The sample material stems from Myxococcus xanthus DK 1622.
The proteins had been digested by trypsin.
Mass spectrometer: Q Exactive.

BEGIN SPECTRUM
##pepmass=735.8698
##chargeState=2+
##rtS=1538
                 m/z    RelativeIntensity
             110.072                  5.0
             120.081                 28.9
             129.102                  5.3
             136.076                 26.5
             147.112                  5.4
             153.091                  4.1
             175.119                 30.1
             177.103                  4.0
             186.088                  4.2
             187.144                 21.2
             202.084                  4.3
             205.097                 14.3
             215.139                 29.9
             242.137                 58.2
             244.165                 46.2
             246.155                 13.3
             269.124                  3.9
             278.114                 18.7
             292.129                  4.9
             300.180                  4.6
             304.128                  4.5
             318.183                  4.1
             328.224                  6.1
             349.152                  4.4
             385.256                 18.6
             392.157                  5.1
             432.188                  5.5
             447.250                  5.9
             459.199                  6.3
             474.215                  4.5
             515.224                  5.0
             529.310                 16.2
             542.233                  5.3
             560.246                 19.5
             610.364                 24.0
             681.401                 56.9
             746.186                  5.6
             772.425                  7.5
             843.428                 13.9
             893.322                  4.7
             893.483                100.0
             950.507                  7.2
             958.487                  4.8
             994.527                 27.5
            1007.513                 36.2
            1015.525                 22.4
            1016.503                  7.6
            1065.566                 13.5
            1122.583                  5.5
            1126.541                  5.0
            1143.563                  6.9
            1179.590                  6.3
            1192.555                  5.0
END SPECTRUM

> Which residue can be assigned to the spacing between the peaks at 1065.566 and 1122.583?
A gap of 57.017 fits glycine (G), residue mass 57.021.

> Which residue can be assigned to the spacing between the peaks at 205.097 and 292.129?
gap=87.032; residue=serine (S); residue mass=87.032

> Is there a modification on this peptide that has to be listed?
No modification to report.

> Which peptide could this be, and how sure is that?
FGSGGATPDAPQPLR
Confidence: confident, 99%
Alternative assignments: nothing close

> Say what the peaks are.
120.081 -> imm(F), 175.119 -> y1, 177.103 -> a2, 186.088 -> int. GGA, 202.084 -> int. GSG, 205.097 -> b2, 292.129 -> b3, 349.152 -> b4, 385.256 -> y3, 447.250 -> y8++, 459.199 -> b6-H2O, 560.246 -> b7-H2O, 610.364 -> y5, 681.401 -> y6, 893.483 -> y8, 994.527 -> y9, 1065.566 -> y10, 1122.583 -> y11, 1179.590 -> y12

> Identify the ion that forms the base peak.
mz=893.483; ion=y8; description=the last 8 residues (PDAPQPLR), charge 1+

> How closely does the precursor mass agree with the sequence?
The calculated m/z equals 735.8704; accordingly, the error equals -0.8 ppm.